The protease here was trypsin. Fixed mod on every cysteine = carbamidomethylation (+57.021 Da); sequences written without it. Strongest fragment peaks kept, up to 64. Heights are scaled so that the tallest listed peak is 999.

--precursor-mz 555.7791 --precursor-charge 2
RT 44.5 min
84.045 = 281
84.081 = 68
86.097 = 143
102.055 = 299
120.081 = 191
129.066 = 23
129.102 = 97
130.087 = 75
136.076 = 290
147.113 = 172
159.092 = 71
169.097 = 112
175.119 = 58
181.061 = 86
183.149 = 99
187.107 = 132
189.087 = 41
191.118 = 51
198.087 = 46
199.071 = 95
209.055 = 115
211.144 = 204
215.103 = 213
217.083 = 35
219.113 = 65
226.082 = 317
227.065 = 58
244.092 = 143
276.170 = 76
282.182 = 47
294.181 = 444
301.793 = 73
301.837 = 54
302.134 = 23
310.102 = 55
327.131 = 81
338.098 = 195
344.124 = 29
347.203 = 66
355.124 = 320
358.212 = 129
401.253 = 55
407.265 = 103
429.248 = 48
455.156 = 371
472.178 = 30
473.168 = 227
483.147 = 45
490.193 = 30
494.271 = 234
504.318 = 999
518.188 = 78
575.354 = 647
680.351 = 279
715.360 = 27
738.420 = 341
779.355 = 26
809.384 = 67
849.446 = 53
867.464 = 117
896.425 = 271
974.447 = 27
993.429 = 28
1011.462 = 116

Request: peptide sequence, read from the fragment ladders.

In neutral form, the 2+ precursor at m/z 555.7791 has a mass of 1109.544 Da.

Stepping through the y ions from the C-terminus, beginning from water plus a proton (19.018):
y1 147.113: +128.095 = K
y2 294.181: +147.068 = F
y3 407.265: +113.084 = L/I
y4 504.318: +97.053 = P
y5 575.354: +71.036 = A
y6 738.420: +163.066 = Y
y7 867.464: +129.044 = E
Last y -> MH+ (whole peptide): 243.09 = a mass that would fit D + Q, or E + N, or G + W

What the steps support is (243.09 Da)EYAPLFK; they leave the rest open. I and L are not distinguished.

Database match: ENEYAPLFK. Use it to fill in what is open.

EN accounts for the 243.09 gap (calc. 243.086).
Its calculated mass is 1109.539 Da, and the precursor gives 1109.544.

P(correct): 99%
Peak identities: 84.045 E-H2O immonium; 84.081 K-NH3 immonium; 86.097 L/I immonium; 102.055 a1; 120.081 F immonium; 129.102 y1-H2O; 130.087 y1-NH3; 136.076 Y immonium; 147.113 y1; 169.097 internal-AP; 183.149 internal-PL-CO; 211.144 internal-PL; 226.082 b2-H2O; 227.065 b2-NH3; 244.092 b2; 276.170 y2-H2O; 282.182 internal-APL; 294.181 y2; 355.124 b3-H2O; 358.212 internal-PLF; 407.265 y3; 429.248 internal-APLF; 504.318 y4; 518.188 b4-H2O; 575.354 y5; 738.420 y6; 849.446 y7-H2O; 867.464 y7